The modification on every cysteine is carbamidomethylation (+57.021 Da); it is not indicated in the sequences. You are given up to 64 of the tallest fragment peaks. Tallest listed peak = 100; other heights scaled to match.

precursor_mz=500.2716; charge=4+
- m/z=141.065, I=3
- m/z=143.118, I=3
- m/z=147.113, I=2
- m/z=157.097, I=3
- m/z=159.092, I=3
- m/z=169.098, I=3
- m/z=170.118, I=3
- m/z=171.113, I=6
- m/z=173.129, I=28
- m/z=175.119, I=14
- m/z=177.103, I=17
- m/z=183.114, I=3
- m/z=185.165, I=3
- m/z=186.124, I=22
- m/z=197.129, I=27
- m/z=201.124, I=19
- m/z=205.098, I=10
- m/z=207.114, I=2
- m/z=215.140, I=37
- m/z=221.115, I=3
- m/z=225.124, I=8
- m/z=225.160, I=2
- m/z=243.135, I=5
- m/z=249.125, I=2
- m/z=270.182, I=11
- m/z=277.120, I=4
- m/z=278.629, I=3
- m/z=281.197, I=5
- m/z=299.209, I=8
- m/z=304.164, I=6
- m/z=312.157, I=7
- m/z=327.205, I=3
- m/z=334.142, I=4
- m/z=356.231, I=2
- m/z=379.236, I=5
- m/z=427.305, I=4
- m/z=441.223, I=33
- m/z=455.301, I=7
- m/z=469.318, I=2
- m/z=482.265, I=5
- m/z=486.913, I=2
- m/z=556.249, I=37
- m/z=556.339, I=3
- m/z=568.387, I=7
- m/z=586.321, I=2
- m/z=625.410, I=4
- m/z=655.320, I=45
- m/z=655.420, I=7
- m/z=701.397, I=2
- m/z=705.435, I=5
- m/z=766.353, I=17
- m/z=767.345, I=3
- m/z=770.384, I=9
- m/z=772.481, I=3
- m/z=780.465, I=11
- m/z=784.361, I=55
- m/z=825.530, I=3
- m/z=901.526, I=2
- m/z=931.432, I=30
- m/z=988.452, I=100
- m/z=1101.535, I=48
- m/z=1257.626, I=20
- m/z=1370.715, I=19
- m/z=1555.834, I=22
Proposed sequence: ELSLGKLGVLGFEVDHER
Conf.: almost certain, 99%
PTMs: none; Molecular formula: C89H144N24O28; Explained intensity: 84%; Backbone bonds with an ion: 13 of 17; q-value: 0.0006; Order not fixed by the main ion series: E1-L2, S3-L4, G5-K6, G8-V9
Fragment annotation:
988.45  y8
784.36  y6
1101.54  y9
655.32  y5
556.25  y4
215.14  a2
441.22  y3
931.43  y7
173.13  LS-CO internal
186.12  GK internal
1555.83  y14
1257.63  y11
1370.72  y12
201.12  LS internal
766.35  y6-H2O
177.10  GF-CO internal
175.12  y1
780.47  b8-H2O
270.18  LGV internal
205.10  GF internal
225.12  b2-H2O
299.21  LGK internal
312.16  b3-H2O
171.11  LG internal
304.16  y2
482.27  b5-H2O
243.14  b2
277.12  FE internal
334.14  GFE internal
157.10  GV internal
143.12  LG-CO internal
327.21  GVLG internal
278.63  y4++
221.12  y3++
183.11  LS-H2O internal
249.13  FE-CO internal
356.23  GKLG internal

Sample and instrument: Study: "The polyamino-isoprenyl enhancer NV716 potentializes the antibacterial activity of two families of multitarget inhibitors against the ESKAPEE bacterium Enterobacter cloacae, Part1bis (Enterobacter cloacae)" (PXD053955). The sample is from Enterobacter cloacae. Sample details: strain: ATCC 23355; material: cell lysate; extract: streptavidin enrichment of click-labelled proteins. Enzyme used for proteolysis: trypsin. The measurements were made on Q Exactive Plus. The peak lists were processed by MaxQuant, which moves fragments of known charge to their 1+ m/z.